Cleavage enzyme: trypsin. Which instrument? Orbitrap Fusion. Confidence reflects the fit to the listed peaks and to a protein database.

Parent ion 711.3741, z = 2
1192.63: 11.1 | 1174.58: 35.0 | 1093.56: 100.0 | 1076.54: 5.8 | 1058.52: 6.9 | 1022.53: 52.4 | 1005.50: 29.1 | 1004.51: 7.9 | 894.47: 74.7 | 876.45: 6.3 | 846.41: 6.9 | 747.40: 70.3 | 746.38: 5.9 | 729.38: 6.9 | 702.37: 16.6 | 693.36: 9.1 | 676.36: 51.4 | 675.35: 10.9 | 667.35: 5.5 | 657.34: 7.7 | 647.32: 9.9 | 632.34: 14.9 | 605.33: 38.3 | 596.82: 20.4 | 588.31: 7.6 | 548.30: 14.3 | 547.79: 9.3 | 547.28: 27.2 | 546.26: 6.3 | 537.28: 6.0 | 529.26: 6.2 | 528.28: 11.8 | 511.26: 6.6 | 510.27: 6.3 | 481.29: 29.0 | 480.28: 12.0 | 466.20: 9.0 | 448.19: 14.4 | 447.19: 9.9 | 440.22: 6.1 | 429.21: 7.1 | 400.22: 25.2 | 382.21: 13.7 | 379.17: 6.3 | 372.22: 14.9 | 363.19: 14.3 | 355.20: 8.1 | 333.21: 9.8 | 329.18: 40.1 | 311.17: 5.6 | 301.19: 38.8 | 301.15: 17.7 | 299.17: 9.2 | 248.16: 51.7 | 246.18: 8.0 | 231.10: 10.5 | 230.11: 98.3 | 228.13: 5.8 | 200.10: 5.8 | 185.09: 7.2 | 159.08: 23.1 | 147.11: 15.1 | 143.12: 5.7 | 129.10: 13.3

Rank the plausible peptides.
- TGAVAQFAAGGKDTK, probability 99%

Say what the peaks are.
129.10,y1-H2O
147.11,y1
159.08,b2
200.10,internal AQ
228.13,internal GAV
230.11,b3
248.16,y2
299.17,internal VAQ
301.15,internal GKD
301.19,a4
311.17,b4-H2O
329.18,b4
363.19,y3
372.22,a5
382.21,b5-H2O
400.22,b5
510.27,b6-H2O
511.26,b6-NH3
528.28,b6
596.82,y12^2
605.33,y6
632.34,y13^2
657.34,b7-H2O
675.35,b7
676.36,y7
702.37,precursor-H2O^2
729.38,y8-H2O
746.38,b8
747.40,y8
876.45,y9-H2O
894.47,y9
1004.51,y10-H2O
1005.50,y10-NH3
1022.53,y10
1076.54,y11-NH3
1093.56,y11
1174.58,b13
1192.63,y12

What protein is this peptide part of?
Pyruvate:ferredoxin oxidoreductase (nifJ, A0A3E2VL12, Enterocloster citroniae), residues 1015 to 1029.

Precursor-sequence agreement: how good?
The calculated m/z equals 711.3728; accordingly, the error equals +1.8 ppm.